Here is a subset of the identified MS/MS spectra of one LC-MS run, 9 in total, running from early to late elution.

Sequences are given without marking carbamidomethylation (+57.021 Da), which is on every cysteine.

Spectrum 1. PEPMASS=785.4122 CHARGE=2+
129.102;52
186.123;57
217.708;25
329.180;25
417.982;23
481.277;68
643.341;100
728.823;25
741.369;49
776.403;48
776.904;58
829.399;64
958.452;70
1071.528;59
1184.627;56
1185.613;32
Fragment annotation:
ion	m/z
y6	643.341
y8	829.399
y9	958.452
y10	1071.528
y11	1184.627
y1-H2O	129.102
y3-NH3	329.180
b5-H2O	481.277
parent-H2O 2+	776.403
parent-NH3 2+	776.904
GK internal	186.123
Candidate: EAGKLLEGEPAEQAK
Certainty: probable
Modifications: none
Chemical formula: C67H112N18O25
Calculated monoisotopic mass: 1568.8046 Da
Share of listed intensity explained: 81%
From protein: Electron transfer flavoprotein subunit beta (BATR1942_12025, A0ABM5LZL8)
Stretches of unproven order: E1-K4, G8-E9, P10-K15

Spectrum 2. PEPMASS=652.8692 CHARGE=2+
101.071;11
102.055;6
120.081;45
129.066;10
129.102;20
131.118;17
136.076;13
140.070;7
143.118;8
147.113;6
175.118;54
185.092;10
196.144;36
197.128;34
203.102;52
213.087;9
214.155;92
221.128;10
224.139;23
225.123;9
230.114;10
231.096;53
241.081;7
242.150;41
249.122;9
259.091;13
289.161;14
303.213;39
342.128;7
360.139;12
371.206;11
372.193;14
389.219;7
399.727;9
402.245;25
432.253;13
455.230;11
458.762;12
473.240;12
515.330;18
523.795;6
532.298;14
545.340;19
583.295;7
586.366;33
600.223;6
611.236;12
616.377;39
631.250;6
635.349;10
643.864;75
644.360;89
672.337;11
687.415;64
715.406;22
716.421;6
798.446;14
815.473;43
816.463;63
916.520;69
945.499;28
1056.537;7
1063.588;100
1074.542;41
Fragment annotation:
ion	m/z
y1	175.118
y2	303.213
y3	432.253
y4	545.340
y5	616.377
y6	687.415
y7	815.473
y8	916.520
y8 2+	458.762
y9	1063.588
y9 2+	532.298
b2	242.150
b3	389.219
y7-NH3	798.446
y7-NH3 2+	399.727
b2-H2O	224.139
b2-NH3	225.123
b3-H2O	371.206
b3-NH3	372.193
b4-NH3	473.240
b6-NH3	672.337
a1	101.071
a2	214.155
parent-H2O 2+	643.864
parent-NH3 2+	644.360
FT-CO internal	221.128
TQ internal	230.114
FT internal	249.122
imm. E	102.055
imm. F	120.081
Candidate: QIFTQAALEKR
Certainty: confident
Modifications: none
Chemical formula: C58H97N17O17
Calculated monoisotopic mass: 1303.7248 Da
Share of listed intensity explained: 61%
From protein: UDP-N-acetylmuramate--L-alanine ligase (murC, A0ABM5LZY5)
Stretches of unproven order: Q1-I2
Probable second peptide in the scan: TEEETEAIINR [z=2] - b2 231.096, y2 289.161, b3 360.139, y3 402.245, y4 515.330, y5 586.366, y6 715.406, y8 945.499, y9 1074.542

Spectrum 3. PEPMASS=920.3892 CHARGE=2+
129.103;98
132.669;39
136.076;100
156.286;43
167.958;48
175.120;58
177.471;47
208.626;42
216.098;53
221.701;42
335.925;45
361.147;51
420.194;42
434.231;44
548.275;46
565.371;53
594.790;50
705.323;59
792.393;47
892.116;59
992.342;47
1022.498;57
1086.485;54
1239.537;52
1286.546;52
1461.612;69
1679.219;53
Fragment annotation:
ion	m/z
y4	434.231
y5	548.275
y7	792.393
y9	1086.485
y13	1461.612
b2	216.098
y1-H2O	129.103
y9-CH4SO	1022.498
y11-NH3	1286.546
b3-H2O	361.147
imm. Y	136.076
Candidate: NTYGTGCFM(ox)LMNTGEK
Certainty: probable
Modifications: oxidation on M9
Chemical formula: C76H118N20O27S3
Calculated monoisotopic mass: 1838.7637 Da
Share of listed intensity explained: 46%
From protein: Glycerol kinase (glpK, A0ABM5LU50)
Stretches of unproven order: N1-T2, G4-C7, F8-M9, L10-M11, T13-K16

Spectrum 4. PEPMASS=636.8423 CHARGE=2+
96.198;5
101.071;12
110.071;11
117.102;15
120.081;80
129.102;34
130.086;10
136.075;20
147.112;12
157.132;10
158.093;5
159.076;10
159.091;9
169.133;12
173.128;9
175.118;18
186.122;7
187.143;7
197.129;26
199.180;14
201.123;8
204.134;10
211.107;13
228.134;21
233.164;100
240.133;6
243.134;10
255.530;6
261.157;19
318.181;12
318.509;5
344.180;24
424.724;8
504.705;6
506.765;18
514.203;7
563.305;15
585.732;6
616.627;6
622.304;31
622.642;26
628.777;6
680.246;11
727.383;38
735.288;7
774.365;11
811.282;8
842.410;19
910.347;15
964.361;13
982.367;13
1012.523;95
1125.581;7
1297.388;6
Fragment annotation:
ion	m/z
y1	147.112
y2	204.134
y6	727.383
y7	842.410
y9	1012.523
y9 2+	506.765
y10 2+	563.305
b2	261.157
b3	318.181
y1-H2O	129.102
y1-NH3	130.086
y2-H2O	186.122
a2	233.164
imm. F	120.081
imm. Y	136.075
Candidate: FIGIDFRGYGK
Certainty: confident
Modifications: none
Chemical formula: C61H89N15O15
Calculated monoisotopic mass: 1271.6663 Da
Share of listed intensity explained: 53%
From protein: Hydrolase (BATR1942_03085, A0ABN3Z6U3)
Stretches of unproven order: F6-Y9

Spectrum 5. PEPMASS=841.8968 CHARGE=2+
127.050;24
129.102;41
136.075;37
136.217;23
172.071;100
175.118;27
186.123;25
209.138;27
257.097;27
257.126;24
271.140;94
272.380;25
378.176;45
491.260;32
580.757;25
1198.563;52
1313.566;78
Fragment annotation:
ion	m/z
y3	378.176
y4	491.260
y10	1198.563
y11	1313.566
b2	172.071
b3	271.140
y1-H2O	129.102
imm. Y	136.075
Candidate: GNVVDGDQIMYICAK
Certainty: probable
Modifications: only the fixed ones
Chemical formula: C71H115N19O24S2
Calculated monoisotopic mass: 1681.7804 Da
Share of listed intensity explained: 68%
From protein: Phosphoglucosamine mutase (glmM, A0ABN3ZIP0)
Stretches of unproven order: G1-N2, G6-Y11, C13-K15

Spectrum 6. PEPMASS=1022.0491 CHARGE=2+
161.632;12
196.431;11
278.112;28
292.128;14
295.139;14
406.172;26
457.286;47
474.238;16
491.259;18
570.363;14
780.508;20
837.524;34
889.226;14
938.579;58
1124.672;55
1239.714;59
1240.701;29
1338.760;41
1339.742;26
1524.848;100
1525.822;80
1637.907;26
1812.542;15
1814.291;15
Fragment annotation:
ion	m/z
y4	457.286
y5	570.363
y7	780.508
y8	837.524
y9	938.579
y11	1124.672
y12	1239.714
y13	1338.760
y15	1524.848
y16	1637.907
b3	278.112
b4	406.172
YQ internal	292.128
Candidate: GGYQIGEVDSVTGPLIGRPK
Certainty: confident
Modifications: none
Chemical formula: C90H147N25O29
Calculated monoisotopic mass: 2042.0797 Da
Share of listed intensity explained: 68%
From protein: Enoyl-CoA hydratase/3-hydroxyacyl-CoA dehydrogenase (BATR1942_14340, A0ABM5M0Z0)
Stretches of unproven order: G1-Y3, G6-E7, S10-V11, P14-L15, G17-K20

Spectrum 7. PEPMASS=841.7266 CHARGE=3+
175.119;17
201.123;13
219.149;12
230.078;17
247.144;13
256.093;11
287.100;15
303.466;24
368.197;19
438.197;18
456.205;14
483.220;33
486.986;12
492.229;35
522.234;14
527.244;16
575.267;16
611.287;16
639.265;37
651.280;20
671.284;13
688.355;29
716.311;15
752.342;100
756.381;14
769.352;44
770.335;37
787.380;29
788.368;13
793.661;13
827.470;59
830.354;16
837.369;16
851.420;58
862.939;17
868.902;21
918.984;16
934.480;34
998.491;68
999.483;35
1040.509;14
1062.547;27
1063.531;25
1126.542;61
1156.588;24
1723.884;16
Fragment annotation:
ion	m/z
y4	492.229
y5	639.265
y6	752.342
y7	851.420
y8	998.491
y10	1126.542
y17 2+	868.902
b8	716.311
b12	1040.509
y5-CH4SO	575.267
y6-CH4SO	688.355
y8-CH4SO	934.480
y10-CH4SO	1062.547
b3-H2O	256.093
b5-H2O	456.205
b6-H2O	527.244
b9-H2O	769.352
b9-NH3	770.335
VT internal	201.123
FV-CO internal	219.149
ND internal	230.078
FV internal	247.144
NDG internal	287.100
PGVND internal	483.220
Candidate: EGSVTAGNAPGVNDGAGAFVLM(ox)SEEK
Certainty: probable
Modifications: oxidation on M22
Chemical formula: C105H167N29O41S
Calculated monoisotopic mass: 2522.1595 Da
Share of listed intensity explained: 62%
From protein: acetyl-CoA C-acetyltransferase (BATR1942_10390, A0ABM5LYN8)
Stretches of unproven order: E1-N8, P10-V12, N13-A16, G17-A18, S23-K26

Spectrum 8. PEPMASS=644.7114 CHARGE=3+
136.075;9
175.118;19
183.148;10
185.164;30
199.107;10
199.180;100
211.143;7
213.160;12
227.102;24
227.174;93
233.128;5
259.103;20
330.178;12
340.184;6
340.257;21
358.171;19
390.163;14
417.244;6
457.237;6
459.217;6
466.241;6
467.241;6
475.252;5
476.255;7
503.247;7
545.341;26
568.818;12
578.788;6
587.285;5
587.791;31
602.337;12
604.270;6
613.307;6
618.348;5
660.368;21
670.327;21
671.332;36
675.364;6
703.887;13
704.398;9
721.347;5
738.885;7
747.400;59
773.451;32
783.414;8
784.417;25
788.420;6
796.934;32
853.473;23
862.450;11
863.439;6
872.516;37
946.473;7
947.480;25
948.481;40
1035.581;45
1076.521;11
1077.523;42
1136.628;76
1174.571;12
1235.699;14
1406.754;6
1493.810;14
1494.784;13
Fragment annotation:
ion	m/z
y1	175.118
y3	417.244
y4	545.341
y5	660.368
y6	773.451
y7	872.516
y8	1035.581
y9	1136.628
y9 2+	568.818
y10	1235.699
y10 2+	618.348
y11 2+	675.364
y12	1406.754
y12 2+	703.887
y13	1493.810
y13 2+	747.400
y14 2+	796.934
y15 2+	853.473
b2	227.174
b3	340.257
y13-NH3 2+	738.885
y14-NH3 2+	788.420
a2	199.180
LV-CO internal	185.164
LV internal	213.160
SGN internal	259.103
VSGN internal	358.171
imm. Y	136.075
Candidate: LLLVSGNVTYVIDKLER
Certainty: confident
Modifications: none
Chemical formula: C88H150N22O26
Calculated monoisotopic mass: 1931.1092 Da
Share of listed intensity explained: 62%
From protein: YkoM (BATR1942_04395, A0ABM5LVR3)
Stretches of unproven order: L15-E16
Probable second peptide in the scan: LPEYLGFFSGR [z=2] - b2 211.143, b3 340.184, y4 466.241, b4 503.247, y5 613.307, y6 670.327, y7 783.414, y8 946.473

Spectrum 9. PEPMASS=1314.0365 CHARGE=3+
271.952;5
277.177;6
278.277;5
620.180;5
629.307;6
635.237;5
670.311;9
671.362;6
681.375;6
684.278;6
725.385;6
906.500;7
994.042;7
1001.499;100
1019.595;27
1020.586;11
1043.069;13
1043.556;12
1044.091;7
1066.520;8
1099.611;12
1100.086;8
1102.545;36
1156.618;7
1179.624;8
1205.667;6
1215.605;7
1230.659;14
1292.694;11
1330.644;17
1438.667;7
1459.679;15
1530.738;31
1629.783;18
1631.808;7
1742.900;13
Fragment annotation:
ion	m/z
y9	1001.499
y10	1102.545
y12	1330.644
y13	1459.679
y14	1530.738
y15	1629.783
y16	1742.900
b9	906.500
b10	1019.595
b20 2+	1043.069
b21 2+	1099.611
b23 2+	1205.667
Candidate: VTGHLLGVEIPNPSLISEEVIIVAEDLTPSDTAQLNR
Certainty: probable
Modifications: none
Chemical formula: C173H287N45O59
Calculated monoisotopic mass: 3939.0841 Da
Share of listed intensity explained: 62%
From protein: Phosphoenolpyruvate-protein phosphotransferase (BATR1942_04720, A0ABM5LVL8)
Stretches of unproven order: V1-E9, P11-V20, D26-L27, P29-R37

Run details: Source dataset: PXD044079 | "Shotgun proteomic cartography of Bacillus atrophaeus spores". Sample: Bacillus atrophaeus ATCC 9372. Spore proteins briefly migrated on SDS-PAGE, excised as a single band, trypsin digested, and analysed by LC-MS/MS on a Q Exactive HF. Experimental condition: strain: ATCC 9372; material: spores; extract: SDS-PAGE single band, trypsin digest. The sample was digested using trypsin. The mass spectrometer was Q Exactive HF.